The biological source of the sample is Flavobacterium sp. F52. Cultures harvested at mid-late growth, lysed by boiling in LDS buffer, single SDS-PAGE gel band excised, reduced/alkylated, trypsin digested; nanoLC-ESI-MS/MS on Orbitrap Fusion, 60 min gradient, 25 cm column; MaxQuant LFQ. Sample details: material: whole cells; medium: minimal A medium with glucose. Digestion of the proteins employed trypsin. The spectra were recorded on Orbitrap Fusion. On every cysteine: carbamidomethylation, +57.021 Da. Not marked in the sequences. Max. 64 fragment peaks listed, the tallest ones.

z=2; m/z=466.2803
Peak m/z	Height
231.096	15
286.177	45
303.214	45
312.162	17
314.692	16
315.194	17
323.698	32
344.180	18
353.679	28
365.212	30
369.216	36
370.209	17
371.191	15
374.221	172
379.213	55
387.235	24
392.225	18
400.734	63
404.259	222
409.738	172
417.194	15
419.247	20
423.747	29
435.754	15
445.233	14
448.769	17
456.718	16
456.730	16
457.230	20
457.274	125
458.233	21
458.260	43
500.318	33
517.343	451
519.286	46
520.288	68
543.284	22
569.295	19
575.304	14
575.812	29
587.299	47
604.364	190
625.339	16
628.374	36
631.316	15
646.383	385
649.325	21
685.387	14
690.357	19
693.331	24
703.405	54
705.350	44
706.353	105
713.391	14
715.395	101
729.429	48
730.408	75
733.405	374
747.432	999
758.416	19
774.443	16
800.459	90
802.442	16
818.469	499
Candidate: LATELTKR, 95%
Modified residues: none
Molecular formula: C40H74N12O13
Error: -4.1 ppm
Backbone bonds with an ion: 6 of 7
Assigned peaks: 747.432 [y6], 818.469 [y7], 517.343 [y4], 646.383 [y5], 404.259 [y3], 374.221 [y6^2], 409.738 [y7^2], 457.274 [prec-H2O^2], 800.459 [y7-H2O], 730.408 [y6-NH3], 400.734 [y7-H2O^2], 729.429 [y6-H2O], 286.177 [b3], 303.214 [y2], 628.374 [y5-H2O], 500.318 [y4-NH3], 323.698 [y5^2], 365.212 [y6-H2O^2], 387.235 [y3-NH3], 344.180 [internal-TEL], 314.692 [y5-H2O^2], 231.096 [internal-TE]